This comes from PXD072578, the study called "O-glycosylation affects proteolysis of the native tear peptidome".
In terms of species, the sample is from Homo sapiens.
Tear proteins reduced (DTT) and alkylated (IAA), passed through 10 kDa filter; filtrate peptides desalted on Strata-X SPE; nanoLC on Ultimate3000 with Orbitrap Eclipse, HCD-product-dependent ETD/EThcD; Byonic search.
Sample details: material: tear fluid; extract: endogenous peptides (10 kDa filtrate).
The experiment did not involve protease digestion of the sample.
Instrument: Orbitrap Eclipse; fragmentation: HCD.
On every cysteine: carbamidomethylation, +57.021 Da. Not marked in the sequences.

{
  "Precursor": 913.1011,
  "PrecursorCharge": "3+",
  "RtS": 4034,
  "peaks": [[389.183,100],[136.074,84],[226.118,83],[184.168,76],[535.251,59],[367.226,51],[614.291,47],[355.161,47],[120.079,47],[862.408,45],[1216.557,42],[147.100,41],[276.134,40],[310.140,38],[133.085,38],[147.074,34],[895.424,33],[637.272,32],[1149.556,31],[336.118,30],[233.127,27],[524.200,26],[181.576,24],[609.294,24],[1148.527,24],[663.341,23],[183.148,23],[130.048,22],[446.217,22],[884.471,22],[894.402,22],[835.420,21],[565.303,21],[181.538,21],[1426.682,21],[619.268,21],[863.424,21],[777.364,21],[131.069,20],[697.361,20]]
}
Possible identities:
1. GYGPYQPVPEQPLYPQPYQPQYQ (fairly confident, 90%)
Modifications: none
Elemental formula: C130H177N29O37
Calculated mass: 2736.2860 Da
Share of listed intensity explained: 39%
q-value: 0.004
Source protein: Statherin (STATH, P02808)
Organism: Homo sapiens
Precursor neutral mass: 2736.281 Da
Matched peaks:
y1 147.074
y2 310.140
y4 535.251
y9 1148.527
b8 862.408
b11 1216.557
b13 1426.682
y1-NH3 130.048
int(PEQ) 355.161
int(PYQ) 389.183
int(PQPYQ) 614.291
imm. Y 136.074